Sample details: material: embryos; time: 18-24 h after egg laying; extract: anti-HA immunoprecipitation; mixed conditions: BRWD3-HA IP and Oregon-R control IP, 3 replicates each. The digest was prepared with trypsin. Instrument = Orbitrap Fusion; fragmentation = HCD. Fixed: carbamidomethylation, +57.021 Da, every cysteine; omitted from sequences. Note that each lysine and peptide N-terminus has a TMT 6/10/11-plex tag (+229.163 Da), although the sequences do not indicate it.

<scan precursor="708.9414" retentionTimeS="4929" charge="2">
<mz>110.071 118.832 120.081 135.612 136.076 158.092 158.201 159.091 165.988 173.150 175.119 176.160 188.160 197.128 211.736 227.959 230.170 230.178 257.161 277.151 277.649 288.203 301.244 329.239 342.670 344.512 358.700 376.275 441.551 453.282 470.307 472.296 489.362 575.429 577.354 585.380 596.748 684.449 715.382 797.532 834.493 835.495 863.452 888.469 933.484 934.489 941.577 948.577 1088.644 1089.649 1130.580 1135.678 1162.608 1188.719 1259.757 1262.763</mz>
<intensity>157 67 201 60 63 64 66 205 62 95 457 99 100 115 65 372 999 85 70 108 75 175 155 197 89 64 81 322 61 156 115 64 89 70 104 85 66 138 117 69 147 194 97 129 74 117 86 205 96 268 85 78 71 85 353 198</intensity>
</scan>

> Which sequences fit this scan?
VFTLSGIPVVR, secure, 99%

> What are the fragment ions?
120.081 is imm(F); 158.092 is y1-NH3; 175.119 is y1; 230.170 is intact tag; 257.161 is y2-NH3; 301.244 is a1; 329.239 is b1; 453.282 is y4-NH3; 470.307 is y4; 577.354 is b3; 834.493 is b6; 941.577 is y9; 1088.644 is y10

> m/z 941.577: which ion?
m/z 941.577 is y9: the last 9 residues (TLSGIPVVR), charge 1+.